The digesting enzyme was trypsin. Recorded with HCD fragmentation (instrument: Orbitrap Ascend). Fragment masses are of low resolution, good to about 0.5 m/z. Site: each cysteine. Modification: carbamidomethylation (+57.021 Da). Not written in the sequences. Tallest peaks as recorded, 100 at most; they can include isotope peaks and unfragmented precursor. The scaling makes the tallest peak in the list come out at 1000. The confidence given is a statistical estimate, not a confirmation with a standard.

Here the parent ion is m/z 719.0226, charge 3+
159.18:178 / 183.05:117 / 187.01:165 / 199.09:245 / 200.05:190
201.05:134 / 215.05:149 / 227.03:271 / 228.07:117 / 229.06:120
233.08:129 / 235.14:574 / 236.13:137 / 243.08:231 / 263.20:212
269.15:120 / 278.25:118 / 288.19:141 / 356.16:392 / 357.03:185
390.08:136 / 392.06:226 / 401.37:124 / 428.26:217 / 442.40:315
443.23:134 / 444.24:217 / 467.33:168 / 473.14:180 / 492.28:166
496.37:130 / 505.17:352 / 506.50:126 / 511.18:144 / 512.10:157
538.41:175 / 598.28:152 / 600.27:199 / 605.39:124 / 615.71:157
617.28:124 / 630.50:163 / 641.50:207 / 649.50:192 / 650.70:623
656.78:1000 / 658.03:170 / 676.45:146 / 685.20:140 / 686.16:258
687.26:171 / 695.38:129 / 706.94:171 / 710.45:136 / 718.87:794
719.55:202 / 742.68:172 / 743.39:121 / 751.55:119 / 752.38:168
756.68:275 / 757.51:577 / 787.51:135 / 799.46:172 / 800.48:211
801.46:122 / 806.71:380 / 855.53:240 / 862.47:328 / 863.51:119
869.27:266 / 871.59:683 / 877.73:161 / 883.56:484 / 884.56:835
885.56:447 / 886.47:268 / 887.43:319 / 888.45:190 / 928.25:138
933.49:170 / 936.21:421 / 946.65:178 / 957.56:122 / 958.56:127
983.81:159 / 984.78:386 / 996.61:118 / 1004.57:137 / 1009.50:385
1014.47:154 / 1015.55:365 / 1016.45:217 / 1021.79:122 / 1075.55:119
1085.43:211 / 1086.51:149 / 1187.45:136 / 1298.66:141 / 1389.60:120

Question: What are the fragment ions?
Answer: 787.51 (y6); 650.70 (y11 2+); 757.51 (y13 2+); 984.78 (y17 2+); 187.01 (b2); 401.37 (b4); 855.53 (b8); 685.20 (b13 2+); 862.47 (b16 2+); 511.18 (b5-H2O); 159.18 (a2)

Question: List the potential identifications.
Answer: DALTQINVHYGGVQNLCSR[Label:13C(6)15N(4)]
Probability correct: 99%

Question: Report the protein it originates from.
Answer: Plasma membrane calcium-transporting ATPase 4 (ATP2B4, P23634), residues 39 to 57.

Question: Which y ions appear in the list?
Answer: y6, y11, y13 and y17.

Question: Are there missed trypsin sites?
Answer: Count: 0.

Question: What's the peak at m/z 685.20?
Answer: The ion b13 2+ gives the peak at m/z 685.20; it corresponds to the first 13 residues (DALTQINVHYGGV), charge 2+.